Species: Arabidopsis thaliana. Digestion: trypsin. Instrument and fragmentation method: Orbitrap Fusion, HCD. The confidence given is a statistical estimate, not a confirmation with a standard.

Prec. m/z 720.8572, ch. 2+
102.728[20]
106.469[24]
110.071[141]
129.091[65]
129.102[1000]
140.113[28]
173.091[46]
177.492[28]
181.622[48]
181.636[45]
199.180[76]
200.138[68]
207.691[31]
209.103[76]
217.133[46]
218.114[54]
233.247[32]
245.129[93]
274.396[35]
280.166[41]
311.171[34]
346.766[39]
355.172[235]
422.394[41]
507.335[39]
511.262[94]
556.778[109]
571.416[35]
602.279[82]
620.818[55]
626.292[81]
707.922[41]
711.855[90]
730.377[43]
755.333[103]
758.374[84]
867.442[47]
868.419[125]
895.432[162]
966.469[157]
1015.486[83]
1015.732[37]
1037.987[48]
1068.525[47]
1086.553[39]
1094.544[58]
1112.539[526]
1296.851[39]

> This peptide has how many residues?
13 amino acid residues.

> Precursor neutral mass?
A neutral mass of 1439.700 Da follows from (m/z − 1.00728) × 2.

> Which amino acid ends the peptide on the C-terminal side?
Q = glutamine.

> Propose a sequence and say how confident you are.
EAKPFIEDGVHAQ (confidence 99%)

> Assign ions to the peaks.
y10 1112.539, y3 355.172, imm H 110.071, y8 868.419, y10++ 556.778, y7 755.333, y5 511.262, internal-PF 245.129, parent-H2O++ 711.855, y9 1015.486, internal-PFIED 602.279, y6 626.292, internal-HA 209.103, internal-AK 200.138, y10-H2O 1094.544, y11++ 620.818, y2 218.114, b10-H2O 1068.525, internal-PF-CO 217.133, a2 173.091, b10 1086.553, b3-H2O 311.171

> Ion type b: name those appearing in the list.
b10.

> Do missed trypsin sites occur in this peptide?
No missed sites.

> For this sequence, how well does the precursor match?
A theoretical m/z of 720.8595 puts the error at -3.2 ppm.